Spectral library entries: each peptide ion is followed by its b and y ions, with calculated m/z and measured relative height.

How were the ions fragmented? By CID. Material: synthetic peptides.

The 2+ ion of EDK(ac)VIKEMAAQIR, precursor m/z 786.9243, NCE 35
(288.203 9) <y2>; (345.192 3) <y6^2+>; (415.182 37) <b3>; (416.262 11) <y3>; (442.740 3) <b7^2+>
(473.761 6) <y8^2+>; (487.299 19) <y4>; (508.260 4) <b8^2+>; (514.251 23) <b4>; (530.303 7) <y9^2+>
(543.779 8) <b9^2+>; (558.336 27) <y5>; (579.837 6) <y10^2+>; (627.335 23) <b5>; (643.326 7) <b11^2+>
(664.890 91) <y11^2+>; (689.376 43) <y6>; (699.869 7) <b12^2+>; (722.403 46) <y12^2+>; (755.430 32) <b6>
(818.419 75) <y7>; (884.472 15) <b7>; (946.514 100) <y8>; (1015.513 11) <b8>; (1059.598 91) <y9>
(1086.550 10) <b9>; (1157.587 6) <b10>; (1158.666 22) <y10>; (1285.646 5) <b11>; (1328.772 2) <y11>
(1398.730 9) <b12>; (1443.799 4) <y12>

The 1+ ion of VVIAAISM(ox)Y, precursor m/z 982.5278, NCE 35
(312.228 3) <b3>; (329.117 5) <y2>; (383.265 10) <b4>; (416.149 17) <y3>; (454.302 82) <b5>
(529.233 22) <y4>; (567.386 100) <b6>; (600.270 34) <y5>; (654.419 29) <b7>; (671.307 37) <y6>
(784.391 31) <y7>; (801.454 84) <b8>

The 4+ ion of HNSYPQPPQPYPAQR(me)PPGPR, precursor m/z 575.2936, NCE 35
(364.162 2) <b6^2+>; (412.688 4) <b7^2+>; (417.232 2) <y11^3+>; (461.214 1) <b8^2+>; (495.286 1) <y9^2+>
(502.204 3) <b4>; (525.244 100) <b9^2+>; (599.257 1) <b5>; (625.344 13) <y11^2+>; (727.316 26) <b6>
(737.899 14) <y13^2+>; (739.347 2) <b13^2+>; (786.426 11) <y14^2+>

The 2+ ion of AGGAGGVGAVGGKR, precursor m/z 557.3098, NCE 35
(175.119 5) <y1>; (186.087 3) <b3>; (257.124 4) <b4>; (314.146 4) <b5>; (322.696 1) <y7^2+>
(360.235 4) <y3>; (371.167 6) <b6>; (372.230 3) <y8^2+>; (400.741 6) <y9^2+>; (417.257 30) <y4>
(429.251 29) <y10^2+>; (464.770 17) <y11^2+>; (470.236 14) <b7>; (493.281 33) <y12^2+>; (516.325 25) <y5>
(521.791 18) <y13^2+>; (527.257 5) <b8>; (587.362 13) <y6>; (598.294 3) <b9>; (644.384 100) <y7>
(697.363 6) <b10>; (743.452 17) <y8>; (800.474 18) <y9>; (811.406 1) <b12>; (857.495 27) <y10>
(928.532 1) <y11>; (939.501 7) <b13>

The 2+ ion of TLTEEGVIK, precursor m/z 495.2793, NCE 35
(215.139 27) <b2>; (260.197 2) <y2>; (316.187 4) <b3>; (388.213 6) <y7^2+>; (416.287 4) <y4>
(445.229 4) <b4>; (545.329 4) <y5>; (674.372 8) <y6>; (775.420 100) <y7>; (843.446 2) <b8>

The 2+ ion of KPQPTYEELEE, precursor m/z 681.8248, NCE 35
(226.155 7) <b2>; (277.103 14) <y2>; (354.214 13) <b3>; (358.192 1) <b6^2+>; (390.187 5) <y3>
(422.714 3) <b7^2+>; (451.266 2) <b4>; (487.235 11) <b8^2+>; (519.230 11) <y4>; (543.777 33) <b9^2+>
(552.314 11) <b5>; (608.298 100) <b10^2+>; (648.272 21) <y5>; (715.377 14) <b6>; (811.336 7) <y6>
(844.420 20) <b7>; (912.383 3) <y7>; (973.463 35) <b8>; (1009.436 13) <y8>; (1086.547 77) <b9>
(1137.495 10) <y9>; (1215.589 46) <b10>

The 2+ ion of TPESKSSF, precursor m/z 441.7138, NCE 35
(166.086 15) <y1>; (199.108 13) <b2>; (234.626 5) <y4^2+>; (253.118 2) <y2>; (315.658 3) <b6^2+>
(328.150 6) <b3>; (340.150 2) <y3>; (342.664 2) <y6^2+>; (359.174 7) <b7^2+>; (391.190 100) <y7^2+>
(415.182 5) <b4>; (468.245 5) <y4>; (543.277 4) <b5>; (555.277 20) <y5>; (630.309 2) <b6>
(684.320 29) <y6>; (717.341 6) <b7>; (781.373 6) <y7>

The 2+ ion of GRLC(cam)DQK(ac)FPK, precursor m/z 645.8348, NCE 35
(244.166 27) <y2>; (391.234 8) <y3>; (450.721 7) <b7^2+>; (487.245 2) <b4>; (524.256 2) <b8^2+>
(539.273 1) <y8^2+>; (561.340 4) <y4>; (572.782 2) <b9^2+>; (602.271 65) <b5>; (617.324 1) <y9^2+>
(689.398 36) <y5>; (730.330 4) <b6>; (804.425 3) <y6>; (900.436 24) <b7>; (964.456 2) <y7>
(1047.504 100) <b8>; (1077.540 5) <y8>

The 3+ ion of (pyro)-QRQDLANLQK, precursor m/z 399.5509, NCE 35
(147.113 11) <y1>; (198.603 4) <b3^2+>; (251.653 6) <y4^2+>; (256.117 100) <b4^2+>; (268.140 5) <b2>
(275.171 4) <y2>; (312.659 38) <b5^2+>; (348.177 31) <b6^2+>; (388.255 43) <y3>; (396.199 1) <b3>
(405.199 42) <b7^2+>; (461.741 22) <b8^2+>; (511.226 35) <b4>; (525.770 16) <b9^2+>; (543.307 3) <y9^2+>
(624.310 18) <b5>; (695.347 3) <b6>; (809.390 4) <b7>; (922.474 2) <b8>

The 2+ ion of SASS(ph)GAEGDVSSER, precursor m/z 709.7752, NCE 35
(246.108 2) <b3>; (304.162 7) <y2>; (391.194 24) <y3>; (413.107 3) <b4>; (470.128 2) <b5>
(475.215 3) <y9^2+>; (478.226 77) <y4>; (503.725 1) <y10^2+>; (541.165 9) <b6>; (577.294 36) <y5>
(587.225 3) <y11^2+>; (630.741 37) <y12^2+>; (666.259 9) <y13^2+>; (670.208 23) <b7>; (692.321 48) <y6>
(727.229 4) <b8>; (749.342 100) <y7>; (842.256 15) <b9>; (878.385 92) <y8>; (941.325 11) <b10>
(949.422 14) <y9>; (1006.444 17) <y10>; (1028.357 4) <b11>; (1115.389 2) <b12>; (1173.442 6) <y11>
(1244.431 4) <b13>

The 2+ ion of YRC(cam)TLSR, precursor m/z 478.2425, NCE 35
(175.119 27) <y1>; (262.151 11) <y2>; (318.660 1) <y5^2+>; (320.172 18) <b2>; (375.235 12) <y3>
(391.187 3) <b6^2+>; (396.711 11) <y6^2+>; (581.250 11) <b4>; (636.313 100) <y5>; (694.334 34) <b5>
(781.366 39) <b6>